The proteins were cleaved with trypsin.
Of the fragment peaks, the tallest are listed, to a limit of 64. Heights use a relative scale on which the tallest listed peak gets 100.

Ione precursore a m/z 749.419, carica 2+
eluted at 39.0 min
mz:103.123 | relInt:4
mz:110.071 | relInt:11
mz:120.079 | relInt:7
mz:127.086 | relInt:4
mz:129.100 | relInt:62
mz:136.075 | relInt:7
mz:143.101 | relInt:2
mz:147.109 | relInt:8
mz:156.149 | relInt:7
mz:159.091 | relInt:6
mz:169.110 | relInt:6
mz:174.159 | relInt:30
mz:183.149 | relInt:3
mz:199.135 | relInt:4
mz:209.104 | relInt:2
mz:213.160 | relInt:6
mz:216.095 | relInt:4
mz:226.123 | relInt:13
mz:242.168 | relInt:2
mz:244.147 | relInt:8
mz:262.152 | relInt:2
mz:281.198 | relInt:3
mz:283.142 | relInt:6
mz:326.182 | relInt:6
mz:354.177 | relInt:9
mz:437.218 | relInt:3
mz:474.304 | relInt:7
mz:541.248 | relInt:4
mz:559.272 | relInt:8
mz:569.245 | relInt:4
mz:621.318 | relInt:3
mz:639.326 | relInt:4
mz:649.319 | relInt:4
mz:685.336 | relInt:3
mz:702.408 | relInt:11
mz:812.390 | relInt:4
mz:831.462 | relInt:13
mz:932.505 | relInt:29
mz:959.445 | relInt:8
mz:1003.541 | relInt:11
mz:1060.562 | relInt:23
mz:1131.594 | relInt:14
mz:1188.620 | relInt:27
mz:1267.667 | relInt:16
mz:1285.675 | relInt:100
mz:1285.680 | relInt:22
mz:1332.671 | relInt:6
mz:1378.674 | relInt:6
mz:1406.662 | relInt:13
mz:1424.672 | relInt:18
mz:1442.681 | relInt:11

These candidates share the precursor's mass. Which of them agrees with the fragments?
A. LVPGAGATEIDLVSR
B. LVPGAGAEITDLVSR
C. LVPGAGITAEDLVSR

A, peptide LVPGAGATEIDLVSR.

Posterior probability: 0.99
Peak identities: 213.160 -> b2 | 262.152 -> y2 | 283.142 -> int(PGAG) | 354.177 -> int(PGAGA) | 474.304 -> y4 | 702.408 -> y6 | 831.462 -> y7 | 932.505 -> y8 | 1003.541 -> y9 | 1060.562 -> y10 | 1131.594 -> y11 | 1188.620 -> y12 | 1267.667 -> y13-H2O | 1285.675 -> y13